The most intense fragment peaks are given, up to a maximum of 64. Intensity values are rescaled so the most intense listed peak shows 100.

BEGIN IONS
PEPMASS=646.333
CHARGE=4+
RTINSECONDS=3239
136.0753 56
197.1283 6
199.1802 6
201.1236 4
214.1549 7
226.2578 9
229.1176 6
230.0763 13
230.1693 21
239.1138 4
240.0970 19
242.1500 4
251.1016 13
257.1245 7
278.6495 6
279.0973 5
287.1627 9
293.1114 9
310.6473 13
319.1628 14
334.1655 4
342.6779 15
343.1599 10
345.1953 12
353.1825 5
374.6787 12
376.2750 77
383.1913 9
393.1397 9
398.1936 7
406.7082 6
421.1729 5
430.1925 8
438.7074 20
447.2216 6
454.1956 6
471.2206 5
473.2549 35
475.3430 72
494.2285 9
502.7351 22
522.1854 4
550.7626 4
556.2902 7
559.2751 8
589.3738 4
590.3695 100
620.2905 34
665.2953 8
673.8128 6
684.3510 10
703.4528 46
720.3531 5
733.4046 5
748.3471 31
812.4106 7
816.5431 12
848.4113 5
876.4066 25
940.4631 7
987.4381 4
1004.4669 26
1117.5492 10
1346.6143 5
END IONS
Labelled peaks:
- 376.2750: y1
- 475.3430: y2
- 590.3695: y3
- 703.4528: y4
- 816.5431: y5
- 345.1953: b1
- 473.2549: b2
- 620.2905: b3
- 748.3471: b4
- 876.4066: b5
- 1004.4669: b6
- 1117.5492: b7
- 1346.6143: b9
- 556.2902: b3-CH4SO
- 684.3510: b4-CH4SO
- 812.4106: b5-CH4SO
- 940.4631: b6-CH4SO
- 987.4381: b6-NH3
- 720.3531: a4
- 848.4113: a5
- 201.1236: LD-CO internal
- 214.1549: QL-CO internal
- 229.1176: LD internal
- 230.0763: ND internal
- 242.1500: QL internal
- 251.1016: DY-CO internal
- 257.1245: QQ internal
- 279.0973: DY internal
- 293.1114: YE internal
- 343.1599: LND internal
- 393.1397: NDY internal
- 421.1729: YEQ internal
- 471.2206: QLND internal
- 522.1854: NDYE internal
- 136.0753: Y immonium
- 230.1693: whole tag
Match: (tmt)-DQM(ox)QQQLNDYEQLLDVK(tmt)
Probability: 99%
Competing matches: n/a
PTMs: a TMT 6/10/11-plex tag on the N-terminus, oxidation on M3 and a TMT 6/10/11-plex tag on K17
Bonds covered: 13 of 16
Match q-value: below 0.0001
Measured neutral mass: 2581.303 Da
Order taken from the database: N8-D9, Y10-Q12

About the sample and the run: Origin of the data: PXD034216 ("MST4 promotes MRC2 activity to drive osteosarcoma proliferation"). Species sampled: Homo sapiens. Protease for the digest: trypsin. Tandem mass spectra were obtained on Orbitrap Fusion by means of HCD fragmentation.